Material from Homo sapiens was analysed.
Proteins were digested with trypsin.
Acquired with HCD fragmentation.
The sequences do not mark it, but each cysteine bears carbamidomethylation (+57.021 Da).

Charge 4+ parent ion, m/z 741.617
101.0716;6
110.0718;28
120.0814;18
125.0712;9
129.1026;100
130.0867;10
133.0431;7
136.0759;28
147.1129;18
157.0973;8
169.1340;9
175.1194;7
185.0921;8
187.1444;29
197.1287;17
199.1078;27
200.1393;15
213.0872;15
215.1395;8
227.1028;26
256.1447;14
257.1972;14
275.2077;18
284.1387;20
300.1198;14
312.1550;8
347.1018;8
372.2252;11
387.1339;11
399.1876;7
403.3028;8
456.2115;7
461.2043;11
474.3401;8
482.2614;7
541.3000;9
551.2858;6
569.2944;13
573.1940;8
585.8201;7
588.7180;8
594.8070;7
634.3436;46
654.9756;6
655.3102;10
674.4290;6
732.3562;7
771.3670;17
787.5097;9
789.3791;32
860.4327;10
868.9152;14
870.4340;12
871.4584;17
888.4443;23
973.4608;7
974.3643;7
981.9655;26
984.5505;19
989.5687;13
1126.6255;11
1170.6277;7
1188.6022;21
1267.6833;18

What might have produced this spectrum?
#1 SPDVGLYGVIPECGETYHSDLAEAKKK (confident, 99%)

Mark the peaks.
{"110.07": "imm(H)", "129.10": "y(1)-H2O", "130.09": "y(1)-NH3", "133.04": "imm(C(cam))", "136.08": "imm(Y)", "147.11": "y(1)", "157.10": "a(2)", "185.09": "b(2)", "257.20": "y(2)-H2O", "275.21": "y(2)", "300.12": "b(3)", "312.16": "internal-PDV", "347.10": "internal-ECG", "387.13": "internal-PEC", "399.19": "b(4)", "403.30": "y(3)", "456.21": "b(5)", "474.34": "y(4)", "482.26": "internal-PDVGL", "541.30": "a(6)", "551.29": "b(6)-H2O", "569.29": "b(6)", "573.19": "internal-PECGE", "654.98": "y(17)+++", "655.31": "y(17)+++ isotope", "674.43": "y(6)", "732.36": "b(7)", "771.37": "b(8)-H2O", "787.51": "y(7)", "789.38": "b(8)", "868.92": "y(15)++", "870.43": "b(9)-H2O", "888.44": "b(9)", "973.46": "y(17)-NH3++", "981.97": "y(17)++", "989.57": "y(9)", "1126.63": "y(10)"}

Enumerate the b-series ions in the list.
b2, b3, b4, b5, b6, b7, b8 and b9.